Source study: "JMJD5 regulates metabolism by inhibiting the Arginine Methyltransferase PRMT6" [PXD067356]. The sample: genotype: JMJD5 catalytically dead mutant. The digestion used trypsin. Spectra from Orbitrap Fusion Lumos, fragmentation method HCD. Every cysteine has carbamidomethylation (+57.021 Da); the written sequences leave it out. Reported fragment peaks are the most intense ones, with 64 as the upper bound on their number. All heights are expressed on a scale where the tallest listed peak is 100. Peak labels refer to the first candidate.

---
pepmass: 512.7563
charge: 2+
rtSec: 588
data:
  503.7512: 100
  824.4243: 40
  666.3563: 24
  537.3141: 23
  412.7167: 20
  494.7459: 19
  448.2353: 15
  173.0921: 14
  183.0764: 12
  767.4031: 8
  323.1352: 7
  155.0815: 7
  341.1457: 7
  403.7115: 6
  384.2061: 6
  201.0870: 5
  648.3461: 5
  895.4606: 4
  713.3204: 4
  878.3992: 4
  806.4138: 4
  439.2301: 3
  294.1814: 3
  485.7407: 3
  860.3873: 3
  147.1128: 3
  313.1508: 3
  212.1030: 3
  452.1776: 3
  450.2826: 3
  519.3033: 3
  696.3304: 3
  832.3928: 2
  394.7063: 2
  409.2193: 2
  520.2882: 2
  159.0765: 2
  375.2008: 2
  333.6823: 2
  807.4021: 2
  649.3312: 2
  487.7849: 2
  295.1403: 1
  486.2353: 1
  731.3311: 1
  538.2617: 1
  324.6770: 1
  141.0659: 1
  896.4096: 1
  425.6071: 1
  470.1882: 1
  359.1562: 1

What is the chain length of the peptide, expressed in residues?
Peptide length = 9 residues.

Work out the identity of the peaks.
147.1128 y1 +K
294.1814 y2 +F
450.2826 y3 +R
537.3141 y4 +S
666.3563 y5 +E
333.6823 y5++
767.4031 y6 +T
384.2061 y6++
824.4243 y7 +G
412.7167 y7++
895.4606 y8 +A
448.2353 y8++
201.0870 b2 +EA
359.1562 b4 +GT
731.3311 b7 +ESR
878.3992 b8 +F
519.3033 y4-H2O
520.2882 y4-NH3
648.3461 y5-H2O
649.3312 y5-NH3
324.6770 y5-H2O++
375.2008 y6-H2O++
806.4138 y7-H2O
807.4021 y7-NH3
403.7115 y7-H2O++
439.2301 y8-H2O++
183.0764 b2-H2O
341.1457 b4-H2O
470.1882 b5-H2O
713.3204 b7-H2O
860.3873 b8-H2O
173.0921 a2
503.7512 precursor-H2O++
141.0659 internal GT-H2O
159.0765 internal GT

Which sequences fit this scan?
EAGTESRFK
Confidence: high
Lower-ranked matches: n/a

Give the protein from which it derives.
Trinucleotide repeat-containing gene 6B protein (TNRC6B, Q9UPQ9, Homo sapiens), residues 1389 to 1397; it is shared, with other genes numbering 1.